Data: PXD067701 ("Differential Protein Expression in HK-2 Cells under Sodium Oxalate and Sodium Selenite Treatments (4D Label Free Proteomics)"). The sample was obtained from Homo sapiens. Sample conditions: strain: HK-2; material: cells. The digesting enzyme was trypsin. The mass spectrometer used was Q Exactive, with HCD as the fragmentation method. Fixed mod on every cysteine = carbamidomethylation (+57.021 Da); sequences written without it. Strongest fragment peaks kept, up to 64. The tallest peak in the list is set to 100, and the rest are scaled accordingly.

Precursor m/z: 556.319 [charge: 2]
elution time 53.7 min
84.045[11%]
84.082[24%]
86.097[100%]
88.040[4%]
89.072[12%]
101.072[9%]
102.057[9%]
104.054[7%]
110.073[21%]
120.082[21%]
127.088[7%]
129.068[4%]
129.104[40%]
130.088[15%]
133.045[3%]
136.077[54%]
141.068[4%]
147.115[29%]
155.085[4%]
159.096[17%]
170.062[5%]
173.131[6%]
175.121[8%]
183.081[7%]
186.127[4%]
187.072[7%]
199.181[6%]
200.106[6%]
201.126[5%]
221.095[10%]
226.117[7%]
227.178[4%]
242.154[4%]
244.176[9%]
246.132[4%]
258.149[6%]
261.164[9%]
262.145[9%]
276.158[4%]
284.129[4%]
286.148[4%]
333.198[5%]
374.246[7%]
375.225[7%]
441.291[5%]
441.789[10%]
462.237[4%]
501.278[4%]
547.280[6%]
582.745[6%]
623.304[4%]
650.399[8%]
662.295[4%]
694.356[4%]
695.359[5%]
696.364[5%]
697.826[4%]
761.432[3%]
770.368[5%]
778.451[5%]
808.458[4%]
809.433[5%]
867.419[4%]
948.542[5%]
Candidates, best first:
1) YGLQYILNK | 99%
Modified residues: none | Theoretical neutral mass: 1110.6073 Da | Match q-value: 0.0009 | Organism: Homo sapiens | Observed mass: 1110.623 Da | Specificity: one end was not made by the enzyme | Order not shown by the fragments: Y5-I6
Explained peaks: 147.115 = y1; 261.164 = y2; 374.246 = y3; 650.399 = y5; 778.451 = y6; 948.542 = y8; 221.095 = b2; 462.237 = b4; 129.104 = y1-H2O; 130.088 = y1-NH3; 761.432 = y6-NH3; 84.045 = imm Q-NH3; 84.082 = imm K-NH3; 86.097 = imm L/I; 101.072 = imm Q; 136.077 = imm Y